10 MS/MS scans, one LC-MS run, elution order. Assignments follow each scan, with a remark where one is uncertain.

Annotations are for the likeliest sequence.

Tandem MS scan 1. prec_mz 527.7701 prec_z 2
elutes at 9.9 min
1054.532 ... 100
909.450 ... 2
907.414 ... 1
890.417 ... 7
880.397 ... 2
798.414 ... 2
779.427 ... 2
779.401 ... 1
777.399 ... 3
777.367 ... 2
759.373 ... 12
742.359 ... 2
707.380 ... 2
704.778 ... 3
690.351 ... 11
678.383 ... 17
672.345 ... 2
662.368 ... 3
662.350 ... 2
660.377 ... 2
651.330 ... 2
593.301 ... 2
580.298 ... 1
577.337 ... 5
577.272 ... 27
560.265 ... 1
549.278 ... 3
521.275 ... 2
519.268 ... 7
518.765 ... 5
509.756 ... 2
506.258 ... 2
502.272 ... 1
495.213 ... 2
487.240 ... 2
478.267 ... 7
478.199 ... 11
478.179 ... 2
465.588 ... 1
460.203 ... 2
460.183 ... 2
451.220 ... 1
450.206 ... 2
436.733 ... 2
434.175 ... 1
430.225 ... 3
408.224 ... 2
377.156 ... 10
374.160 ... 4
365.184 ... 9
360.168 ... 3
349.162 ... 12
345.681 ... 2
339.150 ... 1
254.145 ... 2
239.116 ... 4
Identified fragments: p (1054.532), b(6) (577.272), y(6) (678.383), a(4) (349.162), b(8)-H2O (759.373), b(5) (478.199), b(7) (690.351), b(4) (377.156), y(3) (365.184), y(4) (478.267), b(9)-H2O (890.417), p-H2O 2+ (518.765), y(5) (577.337), a(6) (549.278), b(7)-H2O (672.345), b(7) 2+ (345.681), y(6)-H2O (660.377), y(7) 2+ (408.224), a(5) (450.206), y(8) 2+ (436.733), y(7)-NH3 (798.414)
Ranking:
1. [Glu->pyro-Glu]-EAGHTVISMK (prob. 65%)
2. another sequence or form (prob. 35%)

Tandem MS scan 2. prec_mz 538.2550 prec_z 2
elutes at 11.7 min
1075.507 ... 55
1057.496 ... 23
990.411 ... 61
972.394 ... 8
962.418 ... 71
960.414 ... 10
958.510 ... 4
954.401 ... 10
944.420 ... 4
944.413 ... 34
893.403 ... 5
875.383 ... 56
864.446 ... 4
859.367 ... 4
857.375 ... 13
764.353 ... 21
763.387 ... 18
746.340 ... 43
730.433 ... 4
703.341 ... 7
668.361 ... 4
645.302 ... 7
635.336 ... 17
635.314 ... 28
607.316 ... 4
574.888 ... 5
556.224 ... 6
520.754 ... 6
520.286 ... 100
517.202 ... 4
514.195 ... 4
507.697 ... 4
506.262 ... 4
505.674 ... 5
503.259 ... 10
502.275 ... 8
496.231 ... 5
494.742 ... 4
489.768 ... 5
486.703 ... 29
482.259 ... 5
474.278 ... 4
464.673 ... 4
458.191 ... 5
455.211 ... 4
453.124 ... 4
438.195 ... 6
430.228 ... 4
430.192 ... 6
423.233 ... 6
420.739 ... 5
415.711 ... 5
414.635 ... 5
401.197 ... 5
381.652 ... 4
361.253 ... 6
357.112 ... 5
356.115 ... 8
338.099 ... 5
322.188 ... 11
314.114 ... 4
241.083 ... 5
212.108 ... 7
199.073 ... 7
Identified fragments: y(4) (520.286), y(8) (962.418), y(7) (875.383), p (1075.507), y(6)-H2O (746.340), y(8)-H2O (944.413), y(5) (635.314), y(6) (764.353), y(7)-H2O (857.375), y(2) (322.188), y(4)-NH3 (503.259), y(4)-H2O (502.275), y(3) (423.233), y(7) 2+ (438.195), b(5) (556.224), internal E[Dehydrated]E (241.083)
Ranking:
1. LSE[Dehydrated]EDPTFR (prob. 75%)
2. LSEE[Dehydrated]DPTFR (prob. 15%)
Too few site-determining ions to place the modification firmly.

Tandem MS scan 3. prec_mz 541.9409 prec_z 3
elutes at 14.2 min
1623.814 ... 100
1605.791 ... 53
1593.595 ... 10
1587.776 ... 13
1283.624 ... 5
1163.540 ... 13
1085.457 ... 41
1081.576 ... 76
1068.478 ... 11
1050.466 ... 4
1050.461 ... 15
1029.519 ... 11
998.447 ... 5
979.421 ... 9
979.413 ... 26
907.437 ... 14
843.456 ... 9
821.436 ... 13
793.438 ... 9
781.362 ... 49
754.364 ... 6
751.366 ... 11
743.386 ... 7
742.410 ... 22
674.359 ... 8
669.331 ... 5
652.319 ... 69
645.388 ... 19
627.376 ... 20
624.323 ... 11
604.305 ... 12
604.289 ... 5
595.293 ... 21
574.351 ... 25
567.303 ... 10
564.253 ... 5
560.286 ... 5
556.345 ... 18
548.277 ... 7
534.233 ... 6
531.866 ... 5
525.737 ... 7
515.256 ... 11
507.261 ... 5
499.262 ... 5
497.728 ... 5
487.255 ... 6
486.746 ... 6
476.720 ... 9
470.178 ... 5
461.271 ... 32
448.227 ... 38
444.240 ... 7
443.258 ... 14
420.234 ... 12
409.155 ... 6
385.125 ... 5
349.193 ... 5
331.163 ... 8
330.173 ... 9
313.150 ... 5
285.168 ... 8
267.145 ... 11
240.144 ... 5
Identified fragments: p (1623.814), b(5) (652.319), b(6) (781.362), b(3) (448.227), y(4) (461.271), y(5) (574.351), y(7) (742.410), b(4) (595.293), y(6)-H2O (627.376), y(6) (645.388), y(5)-H2O (556.345), y(4)-H2O (443.258), b(10) (1163.540), a(3) (420.234), a(5) (624.323), y(10) (1029.519), y(10) 2+ (515.256), a(4) (567.303), y(8) (843.456), y(3)-H2O (330.173), b(8) (979.421), y(3)-NH3 (331.163), b(2) (285.168), y(4)-NH3 (444.240), b(9) 2+ (525.737), y(9) 2+ (486.746), b(9) (1050.466)
Ranking:
1. RQYFGETD[Dehydrated]AIINSK (prob. 65%)
2. RQYFGET[Dehydrated]DAIINSK (prob. 25%)
Too few site-determining ions to place the modification firmly.

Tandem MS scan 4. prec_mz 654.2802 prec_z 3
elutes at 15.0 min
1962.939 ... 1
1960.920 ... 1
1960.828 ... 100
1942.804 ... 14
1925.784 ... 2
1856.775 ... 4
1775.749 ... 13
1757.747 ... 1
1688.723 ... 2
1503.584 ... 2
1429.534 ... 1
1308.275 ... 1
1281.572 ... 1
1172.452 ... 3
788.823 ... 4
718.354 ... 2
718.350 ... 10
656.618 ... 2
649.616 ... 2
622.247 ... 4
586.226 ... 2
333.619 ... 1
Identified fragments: p (1960.828), y(16) (1775.749), b(11) (1172.452), y(15) (1688.723), y(6) (718.354), y(16)-H2O (1757.747)
Ranking:
1. NASLAGNEEFTAPC[Carbamidomethyl]SNIK + a calcium ion in place of two protons (+37.947 Da) (site open) (prob. 40%)
2. another sequence or form (prob. 60%)

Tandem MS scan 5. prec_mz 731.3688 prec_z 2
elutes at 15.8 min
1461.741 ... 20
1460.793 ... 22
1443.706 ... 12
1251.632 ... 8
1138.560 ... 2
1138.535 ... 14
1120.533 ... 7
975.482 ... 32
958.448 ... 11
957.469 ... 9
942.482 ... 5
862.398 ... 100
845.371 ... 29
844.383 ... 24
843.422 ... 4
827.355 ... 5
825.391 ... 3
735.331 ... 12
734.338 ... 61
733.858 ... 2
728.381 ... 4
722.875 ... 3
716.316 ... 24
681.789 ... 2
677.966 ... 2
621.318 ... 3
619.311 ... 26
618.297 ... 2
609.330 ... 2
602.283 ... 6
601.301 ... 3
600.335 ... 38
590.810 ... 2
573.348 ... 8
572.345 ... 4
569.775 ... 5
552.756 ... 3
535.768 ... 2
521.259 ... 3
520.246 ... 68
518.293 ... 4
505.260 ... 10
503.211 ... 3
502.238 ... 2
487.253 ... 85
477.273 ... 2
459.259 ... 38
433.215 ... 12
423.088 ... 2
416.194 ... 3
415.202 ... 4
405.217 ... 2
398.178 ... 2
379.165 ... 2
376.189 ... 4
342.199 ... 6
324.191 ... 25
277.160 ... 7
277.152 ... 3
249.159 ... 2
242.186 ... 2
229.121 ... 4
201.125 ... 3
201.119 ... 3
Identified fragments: y(8) (862.398), b(4) (487.253), y(5) (520.246), y(7) (734.338), a(4) (459.259), b(5) (600.335), y(9) (975.482), y(8)-NH3 (845.371), y(6) (619.311), b(3) (324.191), y(8)-H2O (844.383), y(4) (433.215), y(9)-NH3 (958.448), y(9)-H2O (957.469), y(11) (1251.632), y(10)-H2O (1120.533), y(6)-NH3 (602.283), y(10) 2+ (569.775), b(8) (942.482), a(5) (572.345), y(4)-H2O (415.202), internal LYIQ (518.293), y(3) (376.189), b(7) (843.422), y(5)-NH3 (503.211), internal LY (277.152), y(6)-H2O (601.301), y(4)-NH3 (416.194), internal LY-CO (249.159), y(5)-H2O (502.238), y(10) (1138.560)
Ranking:
1. [Glu->pyro-Glu]-EVLYIQDVSGNSR (prob. 75%)
2. another sequence or form (prob. 25%)

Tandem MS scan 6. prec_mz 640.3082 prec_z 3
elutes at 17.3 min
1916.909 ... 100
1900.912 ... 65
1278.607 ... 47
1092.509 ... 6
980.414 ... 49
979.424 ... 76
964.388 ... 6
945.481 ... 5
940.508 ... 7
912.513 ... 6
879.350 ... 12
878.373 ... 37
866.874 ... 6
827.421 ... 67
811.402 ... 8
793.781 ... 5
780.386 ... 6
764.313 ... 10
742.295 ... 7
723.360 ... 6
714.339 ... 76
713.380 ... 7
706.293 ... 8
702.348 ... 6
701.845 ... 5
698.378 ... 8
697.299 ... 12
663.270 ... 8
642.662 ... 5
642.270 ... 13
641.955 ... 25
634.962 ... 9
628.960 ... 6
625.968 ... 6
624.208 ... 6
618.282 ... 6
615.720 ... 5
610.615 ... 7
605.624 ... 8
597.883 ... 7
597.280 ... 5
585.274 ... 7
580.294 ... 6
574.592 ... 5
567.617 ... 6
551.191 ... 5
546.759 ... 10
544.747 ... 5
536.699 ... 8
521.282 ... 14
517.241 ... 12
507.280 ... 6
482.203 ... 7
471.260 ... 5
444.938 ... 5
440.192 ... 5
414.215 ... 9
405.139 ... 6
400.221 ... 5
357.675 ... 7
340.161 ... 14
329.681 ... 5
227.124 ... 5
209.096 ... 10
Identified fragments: b(6) (714.339), y(8) (979.424), b(7) (827.421), y(7) (878.373), b(3)-H2O (340.161), b(9) 2+ (521.282), y(4) (517.241), y(9) 2+ (546.759), b(7) 2+ (414.215), b(8) (940.508), b(6) 2+ (357.675), a(8) (912.513), b(12) 2+ M+1 (702.348), y(9) (1092.509), b(4)-H2O 2+ (227.124), b(4) (471.260), b(12) 2+ (701.845)
Ranking:
1. NKDLQDLLTDT[Dehydrated]YNNNR (prob. 25%)
2. NKDLQDLLTD[Dehydrated]TYNNNR (prob. 15%)
3. another sequence or form (prob. 60%)
Too few site-determining ions to place the modification firmly.

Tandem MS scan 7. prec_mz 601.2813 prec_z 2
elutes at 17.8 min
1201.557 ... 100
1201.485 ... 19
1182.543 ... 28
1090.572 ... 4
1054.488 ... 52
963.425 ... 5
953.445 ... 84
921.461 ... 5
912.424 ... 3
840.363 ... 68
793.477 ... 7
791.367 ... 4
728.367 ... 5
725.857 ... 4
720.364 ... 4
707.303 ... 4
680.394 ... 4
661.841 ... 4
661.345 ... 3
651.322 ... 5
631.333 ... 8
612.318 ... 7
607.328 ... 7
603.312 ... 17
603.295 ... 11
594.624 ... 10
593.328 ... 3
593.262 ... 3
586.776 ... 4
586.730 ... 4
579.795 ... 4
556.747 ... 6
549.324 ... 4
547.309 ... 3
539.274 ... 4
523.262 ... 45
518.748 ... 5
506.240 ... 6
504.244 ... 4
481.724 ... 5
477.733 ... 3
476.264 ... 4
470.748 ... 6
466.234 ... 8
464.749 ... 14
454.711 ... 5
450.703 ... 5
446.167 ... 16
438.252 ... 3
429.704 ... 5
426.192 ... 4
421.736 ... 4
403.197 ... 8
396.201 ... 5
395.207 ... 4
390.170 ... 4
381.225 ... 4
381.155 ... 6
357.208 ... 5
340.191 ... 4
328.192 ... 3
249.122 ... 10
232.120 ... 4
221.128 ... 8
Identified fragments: p (1201.557), y(9) (953.445), y(8) (840.363), y(10) (1054.488), y(5) (523.262), b(2) (249.122), a(2) (221.128), y(4) (466.234), y(5)-NH3 (506.240), y(10)-H2O 2+ (518.748), y(3) (395.207)
Ranking:
1. FTLD[Dehydrated]GYGAYGR (prob. 85%)
2. another sequence or form (prob. 15%)

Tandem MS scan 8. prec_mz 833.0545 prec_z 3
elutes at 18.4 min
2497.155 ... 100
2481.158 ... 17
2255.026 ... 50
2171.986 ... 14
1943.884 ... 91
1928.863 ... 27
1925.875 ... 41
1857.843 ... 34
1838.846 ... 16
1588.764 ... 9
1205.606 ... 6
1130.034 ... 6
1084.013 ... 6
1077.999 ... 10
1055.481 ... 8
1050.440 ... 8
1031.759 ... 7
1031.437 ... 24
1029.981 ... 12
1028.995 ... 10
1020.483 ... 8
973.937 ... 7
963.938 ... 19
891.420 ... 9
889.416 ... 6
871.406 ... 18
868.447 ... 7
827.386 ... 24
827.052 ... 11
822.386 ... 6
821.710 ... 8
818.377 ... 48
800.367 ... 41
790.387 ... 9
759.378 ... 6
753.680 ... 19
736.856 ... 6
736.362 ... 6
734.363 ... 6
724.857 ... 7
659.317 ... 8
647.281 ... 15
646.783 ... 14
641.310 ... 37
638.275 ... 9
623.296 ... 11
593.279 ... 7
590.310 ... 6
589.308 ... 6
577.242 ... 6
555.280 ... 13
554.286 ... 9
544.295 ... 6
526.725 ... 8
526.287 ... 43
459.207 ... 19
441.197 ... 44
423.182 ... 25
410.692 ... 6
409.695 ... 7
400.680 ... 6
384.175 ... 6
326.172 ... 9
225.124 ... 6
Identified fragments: p (2497.155), y(21) (2255.026), y(7) (818.377), b(4)-H2O (441.197), y(7)-H2O (800.367), y(18) (1925.875), b(6)-H2O (641.310), p-NH3 3+ (827.386), y(9)-H2O (1031.437), b(4) (459.207), y(8)-H2O (871.406), y(17) (1838.846), y(11) 2+ M+1 (647.281), y(11) 2+ (646.783), p-H2O 3+ (827.052), y(11)-NH3 2+ (638.275), b(5)-H2O (554.286), b(3)-H2O (326.172), y(16) 2+ (891.420), b(6) (659.317), b(14) 2+ (724.857), y(7) 2+ (409.695), y(5) (593.279), y(8) (889.416), b(2)-H2O (225.124), b(12) (1205.606)
Ranking:
1. EITDISGLT[Dehydrated]HGVGWC[Carbamidomethyl]APQQGTC[Carbamidomethyl]K (prob. 30%)
2. another sequence or form (prob. 70%)

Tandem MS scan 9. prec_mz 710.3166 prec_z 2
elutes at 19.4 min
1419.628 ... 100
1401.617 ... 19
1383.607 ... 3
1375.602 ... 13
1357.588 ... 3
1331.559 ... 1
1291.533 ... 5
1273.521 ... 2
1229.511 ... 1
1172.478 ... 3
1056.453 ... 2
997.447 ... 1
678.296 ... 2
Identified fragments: no assignments
Ranking: unidentified

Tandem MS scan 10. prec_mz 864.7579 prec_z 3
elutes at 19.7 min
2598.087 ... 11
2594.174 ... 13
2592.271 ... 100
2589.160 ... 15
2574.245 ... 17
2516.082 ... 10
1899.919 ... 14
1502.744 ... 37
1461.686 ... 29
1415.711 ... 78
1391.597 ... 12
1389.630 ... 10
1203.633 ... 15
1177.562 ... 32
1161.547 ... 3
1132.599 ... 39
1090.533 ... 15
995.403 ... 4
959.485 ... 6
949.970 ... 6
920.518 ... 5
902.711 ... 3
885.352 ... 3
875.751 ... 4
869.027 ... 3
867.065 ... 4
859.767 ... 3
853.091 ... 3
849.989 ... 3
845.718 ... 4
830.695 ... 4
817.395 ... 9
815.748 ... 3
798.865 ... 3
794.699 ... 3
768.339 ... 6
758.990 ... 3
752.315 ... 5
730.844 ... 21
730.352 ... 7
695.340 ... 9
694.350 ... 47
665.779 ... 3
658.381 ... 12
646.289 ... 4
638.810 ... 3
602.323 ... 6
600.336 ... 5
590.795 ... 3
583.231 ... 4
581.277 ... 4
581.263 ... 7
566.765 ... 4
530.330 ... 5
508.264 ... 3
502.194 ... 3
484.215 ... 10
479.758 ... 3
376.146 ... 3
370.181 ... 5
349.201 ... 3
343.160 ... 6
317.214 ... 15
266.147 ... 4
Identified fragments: p (2592.271), y(13) (1415.711), b(7) (694.350), y(10) (1132.599), y(14) (1502.744), b(12) (1177.562), b(15) 2+ (730.844), b(11) (1090.533), y(11) (1203.633), y(3) (317.214), y(6) (658.381), b(14) (1389.630), y(15) 2+ (817.395), b(6) (581.263), y(11) 2+ (602.323), y(18) 2+ (949.970), b(10) (959.485), y(5) (530.330), y(8) (920.518), internal PPAMSP (581.277), internal PPA (266.147), internal PDY (376.146)
Ranking:
1. TVN[Deamidated]GHAIPPAMSPDAPDYVQNVLGK (prob. 80%)
2. another sequence or form (prob. 20%)

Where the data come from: This one is from Akkermansia muciniphila ATCC BAA-835. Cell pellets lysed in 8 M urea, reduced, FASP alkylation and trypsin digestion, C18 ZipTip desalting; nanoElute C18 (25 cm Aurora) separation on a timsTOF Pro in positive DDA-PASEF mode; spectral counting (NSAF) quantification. Digestion was done with trypsin. Data acquired on timsTOF Pro.